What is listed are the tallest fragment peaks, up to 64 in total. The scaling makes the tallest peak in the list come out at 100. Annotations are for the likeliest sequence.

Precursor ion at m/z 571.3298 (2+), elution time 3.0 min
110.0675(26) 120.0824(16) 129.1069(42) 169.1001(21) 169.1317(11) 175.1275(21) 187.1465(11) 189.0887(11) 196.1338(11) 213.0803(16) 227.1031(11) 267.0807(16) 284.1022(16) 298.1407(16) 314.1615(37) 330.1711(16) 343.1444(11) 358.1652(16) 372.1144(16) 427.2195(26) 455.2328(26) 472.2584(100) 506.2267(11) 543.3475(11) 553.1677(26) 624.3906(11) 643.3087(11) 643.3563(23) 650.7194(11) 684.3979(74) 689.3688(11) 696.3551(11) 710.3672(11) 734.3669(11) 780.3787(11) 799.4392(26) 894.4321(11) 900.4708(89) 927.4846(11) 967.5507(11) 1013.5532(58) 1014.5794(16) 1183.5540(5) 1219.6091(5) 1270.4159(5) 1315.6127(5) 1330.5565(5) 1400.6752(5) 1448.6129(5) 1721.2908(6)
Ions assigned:
298.1407	int PAE
358.1652	y3-NH3
455.2328	y4-NH3
472.2584	y4
684.3979	y6
799.4392	y7
900.4708	y8
967.5507	b9
1013.5532	y9
Candidate sequences: {"KLTDLVPAER": "80%", "something else": "20%"}

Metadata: Proteins were digested with trypsin. The instrument in this experiment was TripleTOF 5600.